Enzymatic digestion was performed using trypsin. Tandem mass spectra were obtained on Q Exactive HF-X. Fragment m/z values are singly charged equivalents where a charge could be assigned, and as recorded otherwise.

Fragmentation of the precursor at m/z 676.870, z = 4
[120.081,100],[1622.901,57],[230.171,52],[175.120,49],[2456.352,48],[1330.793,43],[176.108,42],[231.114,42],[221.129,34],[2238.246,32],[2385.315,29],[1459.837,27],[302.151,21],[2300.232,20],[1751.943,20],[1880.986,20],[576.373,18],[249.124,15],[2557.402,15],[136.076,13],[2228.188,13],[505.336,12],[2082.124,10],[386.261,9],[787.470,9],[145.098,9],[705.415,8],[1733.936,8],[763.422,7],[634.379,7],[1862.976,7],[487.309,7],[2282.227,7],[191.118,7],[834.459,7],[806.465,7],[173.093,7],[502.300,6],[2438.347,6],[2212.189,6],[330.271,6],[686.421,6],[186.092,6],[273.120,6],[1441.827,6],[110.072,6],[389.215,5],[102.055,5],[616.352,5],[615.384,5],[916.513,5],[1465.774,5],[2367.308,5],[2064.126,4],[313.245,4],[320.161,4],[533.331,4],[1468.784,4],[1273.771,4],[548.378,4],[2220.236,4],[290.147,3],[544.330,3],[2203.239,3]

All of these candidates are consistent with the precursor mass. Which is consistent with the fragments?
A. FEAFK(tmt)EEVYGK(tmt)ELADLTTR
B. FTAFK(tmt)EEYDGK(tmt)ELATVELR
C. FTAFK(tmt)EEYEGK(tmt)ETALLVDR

C, i.e. FTAFK(tmt)EEYEGK(tmt)ETALLVDR.

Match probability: 0.99
Fragment ions: 102.055 (imm. E), 120.081 (imm. F), 136.076 (imm. Y), 145.098 (internal TA-CO), 173.093 (internal TA), 175.120 (y1), 221.129 (a2), 230.171 (intact tag), 231.114 (b2-H2O), 249.124 (b2), 273.120 (y2-NH3), 290.147 (y2), 302.151 (b3-H2O), 320.161 (b3), 389.215 (y3), 487.309 (internal K(tmt)E), 502.300 (y4), 505.336 (internal FK(tmt)), 544.330 (internal EGK(tmt)), 576.373 (internal AFK(tmt)), 615.384 (y5), 616.352 (internal K(tmt)EE), 634.379 (internal FK(tmt)E), 686.421 (y6), 705.415 (internal AFK(tmt)E), 763.422 (internal FK(tmt)EE), 787.470 (y7), 916.513 (y8), 1273.771 (y9), 1330.793 (y10), 1441.827 (y11-H2O), 1459.837 (y11), 1622.901 (y12), 1733.936 (y13-H2O), 1751.943 (y13), 1862.976 (y14-H2O), 1880.986 (y14), 2220.236 (y15-H2O), 2238.246 (y15), 2367.308 (y16-H2O), 2385.315 (y16), 2438.347 (y17-H2O), 2456.352 (y17), 2557.402 (y18)